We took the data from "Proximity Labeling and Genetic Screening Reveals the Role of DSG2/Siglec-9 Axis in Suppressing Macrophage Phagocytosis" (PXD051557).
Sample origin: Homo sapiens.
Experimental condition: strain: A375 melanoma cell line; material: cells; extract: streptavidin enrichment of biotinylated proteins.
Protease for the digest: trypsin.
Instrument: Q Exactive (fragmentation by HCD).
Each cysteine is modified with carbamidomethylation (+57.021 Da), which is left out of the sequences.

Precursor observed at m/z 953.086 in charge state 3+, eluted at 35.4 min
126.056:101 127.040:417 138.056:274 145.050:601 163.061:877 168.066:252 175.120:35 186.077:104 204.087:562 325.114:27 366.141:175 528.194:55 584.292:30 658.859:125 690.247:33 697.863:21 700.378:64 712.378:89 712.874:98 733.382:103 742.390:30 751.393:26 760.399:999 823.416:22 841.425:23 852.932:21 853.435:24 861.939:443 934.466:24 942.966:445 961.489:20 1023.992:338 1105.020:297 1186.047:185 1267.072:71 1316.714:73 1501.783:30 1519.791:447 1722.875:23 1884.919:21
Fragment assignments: 138.056 = oxonium HexNAc fragment; 168.066 = oxonium HexNAc-2H2O; 175.120 = y1; 186.077 = oxonium HexNAc-H2O; 204.087 = oxonium HexNAc; 366.141 = oxonium HexHexNAc; 528.194 = oxonium Hex2HexNAc; 584.292 = y5; 658.859 = Y0++; 760.399 = Y1++; 861.939 = Y2++; 942.966 = Y3++; 961.489 = y8; 1023.992 = Y4++; 1105.020 = Y5++; 1316.714 = Y0; 1519.791 = Y1; 1722.875 = Y2; 1884.919 = Y3
Peptide call: KLN[+1540.5285]YTLSQGHR
Posterior probability: 90%
Alternative assignments: none found
PTMs: an N-glycan of composition HexNAc2Hex7 on N3
Calculated monoisotopic mass: 2856.2282 Da
Bond coverage: 3 of 10
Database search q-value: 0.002
Protein match: Aminopeptidase N (ANPEP, P15144)
Protein positions: 126-136